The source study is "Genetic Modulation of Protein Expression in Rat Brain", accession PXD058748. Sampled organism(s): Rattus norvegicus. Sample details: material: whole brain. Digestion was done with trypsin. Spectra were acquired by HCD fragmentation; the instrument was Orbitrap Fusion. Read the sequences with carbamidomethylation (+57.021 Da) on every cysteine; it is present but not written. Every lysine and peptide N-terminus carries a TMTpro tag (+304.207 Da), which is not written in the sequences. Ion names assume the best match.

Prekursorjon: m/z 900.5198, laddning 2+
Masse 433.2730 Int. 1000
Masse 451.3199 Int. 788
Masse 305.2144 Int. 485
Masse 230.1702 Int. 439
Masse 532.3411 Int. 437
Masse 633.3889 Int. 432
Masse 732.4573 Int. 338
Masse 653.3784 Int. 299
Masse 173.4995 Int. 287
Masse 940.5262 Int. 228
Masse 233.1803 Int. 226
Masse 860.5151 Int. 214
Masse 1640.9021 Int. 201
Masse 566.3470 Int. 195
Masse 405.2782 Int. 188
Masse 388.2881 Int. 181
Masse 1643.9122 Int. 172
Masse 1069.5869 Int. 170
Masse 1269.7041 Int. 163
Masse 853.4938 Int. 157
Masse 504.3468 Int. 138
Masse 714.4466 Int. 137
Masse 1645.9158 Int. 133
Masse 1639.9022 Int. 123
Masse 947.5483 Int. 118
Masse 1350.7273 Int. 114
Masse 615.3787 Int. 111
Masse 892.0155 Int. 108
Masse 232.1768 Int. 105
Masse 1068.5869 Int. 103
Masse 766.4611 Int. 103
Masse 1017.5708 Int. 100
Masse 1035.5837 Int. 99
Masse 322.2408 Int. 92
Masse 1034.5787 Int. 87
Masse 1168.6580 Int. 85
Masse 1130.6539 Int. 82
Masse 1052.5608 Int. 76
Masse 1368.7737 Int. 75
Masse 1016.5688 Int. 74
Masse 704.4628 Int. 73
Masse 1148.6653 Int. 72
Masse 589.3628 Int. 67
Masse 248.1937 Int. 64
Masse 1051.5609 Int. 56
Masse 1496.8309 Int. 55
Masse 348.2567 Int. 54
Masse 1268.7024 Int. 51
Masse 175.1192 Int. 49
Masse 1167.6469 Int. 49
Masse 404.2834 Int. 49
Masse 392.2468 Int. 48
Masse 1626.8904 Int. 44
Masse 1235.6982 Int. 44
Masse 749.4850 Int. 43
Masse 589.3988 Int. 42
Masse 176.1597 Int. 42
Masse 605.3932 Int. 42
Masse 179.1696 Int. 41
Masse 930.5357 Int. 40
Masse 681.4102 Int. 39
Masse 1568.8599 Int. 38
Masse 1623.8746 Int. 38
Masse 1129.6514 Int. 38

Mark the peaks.
- 451.3199: y1
- 566.3470: y2
- 653.3784: y3
- 766.4611: y4
- 853.4938: y5
- 940.5262: y6
- 1068.5869: y7
- 1167.6469: y8
- 1268.7024: y9
- 433.2730: b1
- 532.3411: b2
- 633.3889: b3
- 732.4573: b4
- 860.5151: b5
- 947.5483: b6
- 1034.5787: b7
- 1051.5609: y7-NH3
- 615.3787: b3-H2O
- 714.4466: b4-H2O
- 1016.5688: b7-H2O
- 1129.6514: b8-H2O
- 405.2782: a1
- 504.3468: a2
- 605.3932: a3
- 704.4628: a4
- 892.0155: precursor-NH3++
- 305.2144: cleaved tag
- 1035.5837: b7 isotope

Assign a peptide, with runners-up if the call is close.
QVTVQSSLSDK, 0.99